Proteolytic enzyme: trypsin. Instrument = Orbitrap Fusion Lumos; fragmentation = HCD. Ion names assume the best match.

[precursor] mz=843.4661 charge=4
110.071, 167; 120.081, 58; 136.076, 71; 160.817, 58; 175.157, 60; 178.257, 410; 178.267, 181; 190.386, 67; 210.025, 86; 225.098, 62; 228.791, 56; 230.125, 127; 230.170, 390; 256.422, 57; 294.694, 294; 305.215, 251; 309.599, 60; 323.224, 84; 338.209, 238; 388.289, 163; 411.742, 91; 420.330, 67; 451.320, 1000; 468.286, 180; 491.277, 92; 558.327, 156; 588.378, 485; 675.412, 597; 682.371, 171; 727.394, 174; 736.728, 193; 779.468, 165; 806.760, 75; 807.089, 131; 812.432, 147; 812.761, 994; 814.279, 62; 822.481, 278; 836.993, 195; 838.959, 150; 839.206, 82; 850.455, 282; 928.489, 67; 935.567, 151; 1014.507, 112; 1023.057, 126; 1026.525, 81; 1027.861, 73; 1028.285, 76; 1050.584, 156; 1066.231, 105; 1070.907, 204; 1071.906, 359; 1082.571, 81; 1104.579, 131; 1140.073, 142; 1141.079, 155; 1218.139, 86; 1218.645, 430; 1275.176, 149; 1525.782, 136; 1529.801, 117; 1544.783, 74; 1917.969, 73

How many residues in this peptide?
Residues: 18.

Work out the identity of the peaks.
451.320 [y1], 588.378 [y2], 294.694 [y2^2], 675.412 [y3], 338.209 [y3^2], 822.481 [y4], 411.742 [y4^2], 935.567 [y5], 468.286 [y5^2], 1050.584 [y6], 491.277 [b2], 779.468 [b6^2], 836.993 [b7^2], 558.327 [b7^3], 1023.057 [b10^2], 682.371 [b10^3], 1104.579 [b11^2], 736.728 [b11^3], 1218.645 [b13^2], 812.761 [b13^3], 1275.176 [b14^2], 850.455 [b14^3], 928.489 [b16^3], 838.959 [prec-H2O^4], 839.206 [prec-NH3^4], 225.098 [SH internal], 110.071 [Imm-H], 120.081 [Imm-F], 136.076 [Imm-Y], 305.215 [tag ion]

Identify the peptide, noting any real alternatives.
{"(+304.21)-GESK(+304.21)K(+304.21)DDEENYLDLFSHK(+304.21)": "very strong, 99%"}

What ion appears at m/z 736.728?
The ion at m/z 736.728 is b11^3, corresponding to the first 11 residues (GESKKDDEENY), charge 3+.

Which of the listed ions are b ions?
b2, b6, b7, b10, b11, b13, b14 and b16.

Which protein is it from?
KH domain-containing, RNA-binding, signal transduction-associated protein 1 (Khdrbs1, Q60749), residues 135 to 152.

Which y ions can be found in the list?
y1, y2, y3, y4, y5 and y6.